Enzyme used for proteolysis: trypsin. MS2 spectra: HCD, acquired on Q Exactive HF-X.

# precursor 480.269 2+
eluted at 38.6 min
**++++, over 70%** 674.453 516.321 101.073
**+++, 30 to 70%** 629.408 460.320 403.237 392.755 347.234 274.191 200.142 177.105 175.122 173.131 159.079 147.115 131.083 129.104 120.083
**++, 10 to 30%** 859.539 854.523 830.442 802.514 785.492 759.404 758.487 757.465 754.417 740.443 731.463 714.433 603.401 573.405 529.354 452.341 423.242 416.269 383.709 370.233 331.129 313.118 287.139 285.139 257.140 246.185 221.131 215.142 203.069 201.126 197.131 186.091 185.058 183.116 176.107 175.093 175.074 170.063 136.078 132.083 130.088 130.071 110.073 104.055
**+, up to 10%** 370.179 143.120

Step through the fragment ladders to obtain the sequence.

The precursor sits at m/z 480.269 with charge 2+, so the neutral mass is 958.523 Da.

y series, reading in from the C-terminus, initial value water plus a proton (19.018):
y1 175.122: +156.104 = R
y2 274.191: +99.069 = V
y3 403.237: +129.046 = E
y4 516.321: +113.084 = L/I
y5 629.408: +113.087 = L/I
y6 757.465: +128.057 = Q
Difference between MH+ and the last y ion: 202.07 = tentatively A + M, or D + S, order unknown

Here is the b series, read from the N-terminus and starting from a proton (1.007):
b2 203.069: +202.062 = tentatively A + M, or D + S, order unknown
b3 331.129: +128.060 = Q

Sequence with mass gaps: [gap 202.062]QLLEVR. Each L may be isoleucine.

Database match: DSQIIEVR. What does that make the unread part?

202.062: DS, 202.059 by calculation
Calculated mass 958.508 Da; observed 958.523 Da.

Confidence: confident, 99%
Identified fragments: y1 +R at 175.12 | y2 +V at 274.19 | y3 +E at 403.24 | y4 +I at 516.32 | y5 +I at 629.41 | y6 +Q at 757.47 | b2 +DS at 203.07 | b3 +Q at 331.13 | y6-NH3 at 740.44 | y6-H2O^2 at 370.23 | b2-H2O at 185.06 | b3-H2O at 313.12 | a2 at 175.07 | imm. Q at 101.07
Probably mixed in: TGQTILTVK, charge 2, m/z 480.80; its peaks: y1 at 147.12 | b2 at 159.08 | y2 at 246.19 | b3 at 287.14 | y3 at 347.23 | y4 at 460.32 | y5 at 573.41 | y6 at 674.45 | y7 at 802.51 | y8 at 859.54